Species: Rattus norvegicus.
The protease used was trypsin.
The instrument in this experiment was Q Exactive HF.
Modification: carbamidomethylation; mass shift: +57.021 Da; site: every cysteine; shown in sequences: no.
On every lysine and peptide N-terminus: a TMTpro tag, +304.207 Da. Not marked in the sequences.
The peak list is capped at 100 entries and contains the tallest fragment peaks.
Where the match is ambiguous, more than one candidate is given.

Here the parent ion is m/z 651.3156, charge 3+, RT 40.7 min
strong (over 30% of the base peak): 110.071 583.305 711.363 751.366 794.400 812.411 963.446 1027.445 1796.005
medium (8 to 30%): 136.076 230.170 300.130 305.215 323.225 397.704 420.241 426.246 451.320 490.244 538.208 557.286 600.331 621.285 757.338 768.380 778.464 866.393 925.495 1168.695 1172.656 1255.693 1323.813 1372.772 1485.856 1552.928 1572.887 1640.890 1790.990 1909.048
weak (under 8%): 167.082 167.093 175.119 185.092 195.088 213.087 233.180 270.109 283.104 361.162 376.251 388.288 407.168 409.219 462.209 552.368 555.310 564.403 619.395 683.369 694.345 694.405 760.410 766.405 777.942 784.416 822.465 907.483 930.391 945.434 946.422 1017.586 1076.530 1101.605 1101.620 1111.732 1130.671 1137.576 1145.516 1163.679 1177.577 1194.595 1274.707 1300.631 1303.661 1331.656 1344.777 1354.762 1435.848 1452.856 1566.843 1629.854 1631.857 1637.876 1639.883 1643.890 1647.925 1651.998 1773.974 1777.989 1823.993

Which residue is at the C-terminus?
The residue is arginine (R).

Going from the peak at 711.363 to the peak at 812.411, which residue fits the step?
The difference is 101.048, which corresponds to threonine (T), residue mass 101.048.

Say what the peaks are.
H immonium 110.071
Y immonium 136.076
y1 175.119
internal PDG 270.109
whole tag 305.215
internal PDGH 407.168
b1 420.241
y4-CH4SO 426.246
y4 490.244
internal PDGHM 538.208
a2 555.310
y5-CH4SO 557.286
b2 583.305
y5 621.285
a3 683.369
y6-CH4SO 694.345
b3 711.363
y7-CH4SO 751.366
a4 784.416
b4-H2O 794.400
b4 812.411
y8-CH4SO 866.393
b5-H2O 907.483
b5 925.495
y8 930.391
y9-CH4SO 963.446
y9 1027.445
y10-CH4SO 1076.530
b7 1137.576
b8-NH3 1177.577
b8 1194.595
a9 1303.661
b9 1331.656

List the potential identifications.
1) DYQTLPDGHMPAM(+15.99)R - 0.99

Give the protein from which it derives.
Actin-binding LIM protein 1 (Ablim1, A0A8I5Y6A1), residues 798 to 811.